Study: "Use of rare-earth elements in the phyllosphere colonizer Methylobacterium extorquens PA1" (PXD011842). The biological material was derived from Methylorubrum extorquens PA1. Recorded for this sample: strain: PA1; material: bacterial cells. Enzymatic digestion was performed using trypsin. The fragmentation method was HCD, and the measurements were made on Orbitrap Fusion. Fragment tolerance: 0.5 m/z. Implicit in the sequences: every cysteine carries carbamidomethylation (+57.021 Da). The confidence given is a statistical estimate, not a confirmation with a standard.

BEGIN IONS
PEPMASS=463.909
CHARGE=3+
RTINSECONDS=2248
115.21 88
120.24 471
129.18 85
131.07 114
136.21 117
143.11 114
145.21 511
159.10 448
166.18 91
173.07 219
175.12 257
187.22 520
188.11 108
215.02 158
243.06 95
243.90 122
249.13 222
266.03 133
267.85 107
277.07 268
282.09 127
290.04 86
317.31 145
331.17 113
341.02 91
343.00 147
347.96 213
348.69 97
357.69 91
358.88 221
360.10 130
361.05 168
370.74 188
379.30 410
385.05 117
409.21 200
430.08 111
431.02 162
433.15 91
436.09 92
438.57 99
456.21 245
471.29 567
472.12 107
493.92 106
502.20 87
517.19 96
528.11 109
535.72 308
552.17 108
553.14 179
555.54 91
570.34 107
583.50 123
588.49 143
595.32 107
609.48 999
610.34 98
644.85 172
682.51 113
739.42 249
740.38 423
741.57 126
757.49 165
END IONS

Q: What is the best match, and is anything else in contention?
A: TAFEALPEAERR, probability 0.99

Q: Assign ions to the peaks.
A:
- Imm-F, 120.24
- a2, 145.21
- b2, 173.07
- y1, 175.12
- b6^2, 317.31
- y2, 331.17
- y6^2, 379.30
- y7^2, 436.09
- y8^2, 471.29
- b5-18, 502.20
- y9^2, 535.72
- y10^2, 609.48
- y11^2, 644.85
- y6, 757.49

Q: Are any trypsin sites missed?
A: 1 in total, after R11.

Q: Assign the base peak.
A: The annotation at m/z 609.48 is y10^2, which stands for the last 10 residues (FEALPEAERR), charge 2+.

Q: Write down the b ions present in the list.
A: b2 and b6.

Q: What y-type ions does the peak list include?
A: y1, y2, y6, y7, y8, y9, y10 and y11.